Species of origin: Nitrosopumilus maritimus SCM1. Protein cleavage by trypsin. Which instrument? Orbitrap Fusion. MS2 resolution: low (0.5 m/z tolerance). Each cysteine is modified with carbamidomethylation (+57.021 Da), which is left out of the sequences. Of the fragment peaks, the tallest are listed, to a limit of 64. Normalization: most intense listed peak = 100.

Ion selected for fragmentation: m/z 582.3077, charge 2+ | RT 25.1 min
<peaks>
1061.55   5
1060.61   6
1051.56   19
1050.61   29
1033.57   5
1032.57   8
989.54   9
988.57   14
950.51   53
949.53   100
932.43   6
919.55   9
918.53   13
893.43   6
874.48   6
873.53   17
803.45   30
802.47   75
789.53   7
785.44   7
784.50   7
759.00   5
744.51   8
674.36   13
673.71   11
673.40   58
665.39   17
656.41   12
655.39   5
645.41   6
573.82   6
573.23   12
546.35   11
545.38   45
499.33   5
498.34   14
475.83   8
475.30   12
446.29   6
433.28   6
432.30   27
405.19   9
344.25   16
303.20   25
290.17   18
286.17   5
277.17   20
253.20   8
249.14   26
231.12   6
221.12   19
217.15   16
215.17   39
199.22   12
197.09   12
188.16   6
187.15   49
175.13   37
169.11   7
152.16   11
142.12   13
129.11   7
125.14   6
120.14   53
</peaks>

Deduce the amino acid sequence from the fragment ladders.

The precursor m/z of 582.3077 at charge 2+ translates to a neutral mass of 1162.601 Da.

We read the y series from the C-terminus, starting from water plus a proton (19.018):
y1 175.13: +156.11 = R
y2 303.20: +128.07 = K/Q
y3 432.30: +129.10 = E
y4 545.38: +113.08 = L/I
y5 673.40: +128.02 = K/Q
y6 802.47: +129.07 = E
y7 949.53: +147.06 = F
y8 1050.61: +101.08 = T
Step from the final y ion to the whole peptide (MH+): 113.00 = L/I

Spectrum assigned to LTFEQLEQR (calc. 1162.598 Da). Note that the steps do not separate L from I or K from Q.

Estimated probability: 0.99
Peak annotations: 949.53 is y7 | 802.47 is y6 | 673.40 is y5 | 950.51 is y7 13C | 120.14 is F immonium | 187.15 is a2 | 545.38 is y4 | 215.17 is b2 | 175.13 is y1 | 803.45 is y6 13C | 1050.61 is y8 | 432.30 is y3 | 303.20 is y2 | 1051.56 is y8 13C | 344.25 is b3-H2O | 573.23 is precursor-H2O^2+ | 197.09 is b2-H2O | 475.30 is y7^2+ | 656.41 is y5-NH3 | 546.35 is y4 13C | 1032.57 is y8-H2O | 785.44 is y6-NH3 | 784.50 is y6-H2O | 433.28 is y3 13C | 932.43 is y7-NH3 | 286.17 is y2-NH3 | 655.39 is y5-H2O